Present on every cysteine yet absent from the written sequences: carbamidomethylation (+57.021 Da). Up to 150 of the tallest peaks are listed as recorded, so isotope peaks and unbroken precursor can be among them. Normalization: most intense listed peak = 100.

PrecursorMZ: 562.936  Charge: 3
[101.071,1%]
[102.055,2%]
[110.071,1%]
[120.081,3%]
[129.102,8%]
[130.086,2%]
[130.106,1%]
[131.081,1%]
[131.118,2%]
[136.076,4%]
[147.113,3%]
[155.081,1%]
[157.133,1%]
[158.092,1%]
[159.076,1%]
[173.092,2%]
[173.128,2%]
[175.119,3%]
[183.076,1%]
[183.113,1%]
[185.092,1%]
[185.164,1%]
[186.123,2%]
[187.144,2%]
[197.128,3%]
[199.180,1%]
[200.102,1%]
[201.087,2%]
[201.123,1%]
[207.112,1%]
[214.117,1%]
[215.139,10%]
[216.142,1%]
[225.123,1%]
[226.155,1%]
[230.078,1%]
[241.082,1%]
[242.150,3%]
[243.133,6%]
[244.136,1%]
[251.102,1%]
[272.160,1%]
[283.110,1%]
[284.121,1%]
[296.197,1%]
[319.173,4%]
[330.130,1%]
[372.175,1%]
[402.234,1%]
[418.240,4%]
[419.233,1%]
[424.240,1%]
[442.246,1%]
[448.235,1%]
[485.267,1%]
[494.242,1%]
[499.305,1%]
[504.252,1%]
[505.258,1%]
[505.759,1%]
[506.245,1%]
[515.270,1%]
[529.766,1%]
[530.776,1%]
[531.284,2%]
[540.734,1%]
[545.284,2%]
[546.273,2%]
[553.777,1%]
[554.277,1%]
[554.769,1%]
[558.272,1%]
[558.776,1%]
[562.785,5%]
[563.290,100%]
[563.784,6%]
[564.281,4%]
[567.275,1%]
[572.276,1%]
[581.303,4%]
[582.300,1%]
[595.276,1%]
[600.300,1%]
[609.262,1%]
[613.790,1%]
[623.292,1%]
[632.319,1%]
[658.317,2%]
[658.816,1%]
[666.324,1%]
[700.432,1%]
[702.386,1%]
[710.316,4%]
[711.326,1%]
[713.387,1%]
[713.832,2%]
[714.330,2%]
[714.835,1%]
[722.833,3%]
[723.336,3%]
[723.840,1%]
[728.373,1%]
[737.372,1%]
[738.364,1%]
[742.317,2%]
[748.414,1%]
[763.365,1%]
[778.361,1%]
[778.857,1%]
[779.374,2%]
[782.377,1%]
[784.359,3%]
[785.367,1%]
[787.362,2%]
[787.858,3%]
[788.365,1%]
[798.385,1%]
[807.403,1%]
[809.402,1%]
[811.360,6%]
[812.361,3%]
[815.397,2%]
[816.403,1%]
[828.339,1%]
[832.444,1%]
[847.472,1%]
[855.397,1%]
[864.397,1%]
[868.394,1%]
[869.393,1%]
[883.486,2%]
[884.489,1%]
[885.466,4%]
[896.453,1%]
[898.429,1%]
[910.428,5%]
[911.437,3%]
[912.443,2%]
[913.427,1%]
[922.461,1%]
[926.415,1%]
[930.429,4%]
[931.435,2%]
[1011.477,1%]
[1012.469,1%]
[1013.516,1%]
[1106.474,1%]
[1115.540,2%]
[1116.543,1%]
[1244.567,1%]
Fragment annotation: 102.055 -> immonium E; 120.081 -> immonium F; 136.076 -> immonium Y; 158.092 -> y1-NH3; 175.119 -> y1; 215.139 -> a2; 216.142 -> a2 isotope; 225.123 -> b2-H2O; 243.133 -> b2; 244.136 -> b2 isotope; 319.173 -> y3; 330.130 -> internal-EEA; 372.175 -> b3; 418.240 -> y4; 529.766 -> y9 2+; 558.272 -> y10 2+; 558.776 -> y10 2+ isotope; 581.303 -> y5; 582.300 -> y5 isotope; 613.790 -> y11-H2O 2+; 658.317 -> y12 2+; 658.816 -> y12 2+ isotope; 713.832 -> y13-H2O 2+; 714.330 -> y13-H2O 2+ isotope; 714.835 -> y13-H2O 2+ 2nd isotope; 722.833 -> y13 2+; 723.336 -> y13 2+ isotope; 723.840 -> y13 2+ 2nd isotope; 728.373 -> y6; 778.361 -> y14-H2O 2+; 778.857 -> y14-H2O 2+ isotope; 787.362 -> y14 2+; 787.858 -> y14 2+ isotope; 788.365 -> y14 2+ 2nd isotope; 798.385 -> y7-NH3; 815.397 -> y7; 816.403 -> y7 isotope; 930.429 -> y8; 931.435 -> y8 isotope; 1115.540 -> y10; 1116.543 -> y10 isotope; 1244.567 -> y11
Top candidate: IEEAEGKDSFYVSGR
How sure: 99%
PTMs: none
Theoretical neutral mass: 1685.7897 Da
Explained intensity: 26%
Bonds covered: 13 of 14
Another precursor seems to contribute: LTVTTDSMTR (2+), giving 609.262 -> y5; 710.316 -> y6; 811.360 -> y7; 910.428 -> y8; 1011.477 -> y9

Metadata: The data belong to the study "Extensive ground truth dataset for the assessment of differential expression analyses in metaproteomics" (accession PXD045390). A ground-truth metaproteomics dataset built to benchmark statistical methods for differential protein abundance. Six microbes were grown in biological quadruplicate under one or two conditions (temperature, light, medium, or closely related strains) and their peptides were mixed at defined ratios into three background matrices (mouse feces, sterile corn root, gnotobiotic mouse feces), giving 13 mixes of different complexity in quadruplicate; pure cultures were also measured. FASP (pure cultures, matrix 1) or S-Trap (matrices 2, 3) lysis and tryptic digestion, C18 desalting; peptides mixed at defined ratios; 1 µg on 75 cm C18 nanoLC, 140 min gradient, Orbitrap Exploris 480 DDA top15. Proteins were digested with trypsin. Instrument: Orbitrap Exploris 480 (fragmentation by HCD).